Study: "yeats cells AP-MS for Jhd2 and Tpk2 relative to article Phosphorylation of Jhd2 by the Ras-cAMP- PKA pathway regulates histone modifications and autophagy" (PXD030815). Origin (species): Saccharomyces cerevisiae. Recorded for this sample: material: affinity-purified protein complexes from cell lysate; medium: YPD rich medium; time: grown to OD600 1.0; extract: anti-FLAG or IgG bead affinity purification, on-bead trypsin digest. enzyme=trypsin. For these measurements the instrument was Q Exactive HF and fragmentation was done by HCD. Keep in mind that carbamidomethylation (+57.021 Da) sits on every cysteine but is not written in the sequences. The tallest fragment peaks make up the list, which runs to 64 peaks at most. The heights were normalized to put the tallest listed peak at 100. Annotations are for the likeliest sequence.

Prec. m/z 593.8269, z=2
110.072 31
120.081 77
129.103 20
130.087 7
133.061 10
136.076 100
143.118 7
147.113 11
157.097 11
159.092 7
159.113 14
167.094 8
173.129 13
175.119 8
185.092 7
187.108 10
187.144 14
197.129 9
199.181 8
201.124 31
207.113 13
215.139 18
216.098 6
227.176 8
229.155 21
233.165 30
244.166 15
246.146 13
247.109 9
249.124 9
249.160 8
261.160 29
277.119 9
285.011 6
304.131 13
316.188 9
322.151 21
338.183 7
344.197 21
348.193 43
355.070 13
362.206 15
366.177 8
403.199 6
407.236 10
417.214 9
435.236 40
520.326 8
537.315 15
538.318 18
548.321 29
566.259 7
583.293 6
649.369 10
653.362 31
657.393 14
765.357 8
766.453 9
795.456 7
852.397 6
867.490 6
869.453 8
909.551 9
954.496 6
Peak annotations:
y6: 653.362
y7 +L: 766.453
y8 +T: 867.490
b2 +VG: 157.097
y2-18: 201.124
b4-18: 403.199
a2: 129.103
int PSH: 322.151
int SHI: 338.183
int LPSH: 435.236
int PSHII: 548.321
imm H: 110.072
imm Y: 136.076
Ranked matches:
  VGYTLPSHIIS (0.80)
Precursor neutral mass: 1185.639 Da